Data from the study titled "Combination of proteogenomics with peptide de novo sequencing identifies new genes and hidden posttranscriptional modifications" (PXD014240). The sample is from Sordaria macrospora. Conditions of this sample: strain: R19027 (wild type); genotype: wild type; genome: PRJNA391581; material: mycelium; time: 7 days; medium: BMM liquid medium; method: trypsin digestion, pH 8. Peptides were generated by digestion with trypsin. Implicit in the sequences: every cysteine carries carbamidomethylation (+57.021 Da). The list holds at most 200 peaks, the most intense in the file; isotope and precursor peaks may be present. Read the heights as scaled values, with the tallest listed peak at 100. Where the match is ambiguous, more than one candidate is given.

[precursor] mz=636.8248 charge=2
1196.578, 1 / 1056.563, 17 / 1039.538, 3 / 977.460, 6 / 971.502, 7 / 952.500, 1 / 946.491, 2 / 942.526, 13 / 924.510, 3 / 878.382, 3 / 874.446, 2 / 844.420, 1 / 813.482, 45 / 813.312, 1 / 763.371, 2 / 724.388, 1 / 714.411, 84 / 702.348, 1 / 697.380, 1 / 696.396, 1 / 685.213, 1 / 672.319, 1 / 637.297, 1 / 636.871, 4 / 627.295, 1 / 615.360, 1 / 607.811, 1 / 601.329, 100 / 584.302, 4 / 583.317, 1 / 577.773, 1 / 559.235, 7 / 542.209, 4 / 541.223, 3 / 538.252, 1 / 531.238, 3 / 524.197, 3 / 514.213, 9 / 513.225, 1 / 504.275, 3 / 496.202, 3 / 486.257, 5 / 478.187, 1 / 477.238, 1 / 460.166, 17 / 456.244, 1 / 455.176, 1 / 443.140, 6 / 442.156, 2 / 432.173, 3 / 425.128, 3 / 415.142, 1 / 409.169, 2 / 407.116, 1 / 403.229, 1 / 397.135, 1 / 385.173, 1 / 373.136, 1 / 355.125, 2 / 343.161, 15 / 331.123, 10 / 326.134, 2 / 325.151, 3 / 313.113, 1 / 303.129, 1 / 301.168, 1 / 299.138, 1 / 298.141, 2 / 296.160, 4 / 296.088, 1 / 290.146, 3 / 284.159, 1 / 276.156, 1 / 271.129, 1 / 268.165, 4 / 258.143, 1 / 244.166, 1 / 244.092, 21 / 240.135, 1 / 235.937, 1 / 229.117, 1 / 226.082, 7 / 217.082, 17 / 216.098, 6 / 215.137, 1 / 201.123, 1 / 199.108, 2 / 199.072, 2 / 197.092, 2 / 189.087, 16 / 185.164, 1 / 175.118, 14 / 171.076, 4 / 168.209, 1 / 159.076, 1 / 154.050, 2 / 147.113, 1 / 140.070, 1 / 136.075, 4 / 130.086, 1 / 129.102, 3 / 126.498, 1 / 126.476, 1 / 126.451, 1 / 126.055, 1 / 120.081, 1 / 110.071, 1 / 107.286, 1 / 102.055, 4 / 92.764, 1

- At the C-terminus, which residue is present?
  Arginine (R).

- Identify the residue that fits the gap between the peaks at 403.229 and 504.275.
  The spacing of 101.046 matches threonine (T), whose residue mass is 101.048.

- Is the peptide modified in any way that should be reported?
  Negative.

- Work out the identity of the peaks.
  601.329: y5
714.411: y6
813.482: y7
244.092: int EN
460.166: b4
1056.563: y9
217.082: b2
189.087: a2
343.161: int NEV
175.118: y1
942.526: y8
331.123: b3
226.082: int EN-H2O
559.235: b5
443.140: b4-NH3
216.098: int EN-CO
542.209: b5-NH3
584.302: y5-NH3
102.055: imm E
325.151: int NEV-H2O
504.275: y4
1039.538: y9-NH3
541.223: b5-H2O
924.510: y8-H2O
432.173: a4
531.238: a5
290.146: y2
442.156: b4-H2O
199.072: b2-H2O
355.125: int ENE-H2O
199.108: int PT
696.396: y6-H2O
301.168: y5²⁺
229.117: int EV
313.113: b3-H2O
697.380: y6-NH3
201.123: int EV-CO
456.244: int NEVL
672.319: b6
583.317: y5-H2O
303.129: a3
373.136: int ENE
403.229: y3
215.137: int TI

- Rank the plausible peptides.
  1) SENEVLPTIDR: 99%

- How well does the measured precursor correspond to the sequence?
  The computed m/z is 636.8251; the error is therefore -0.5 ppm.

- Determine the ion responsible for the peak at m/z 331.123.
  Assignment for m/z 331.123: b3, i.e. the first 3 residues (SEN), charge 1+.

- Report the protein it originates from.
  Cyclase (SMACR_03917, A0A8S9A343), residues 148 to 158.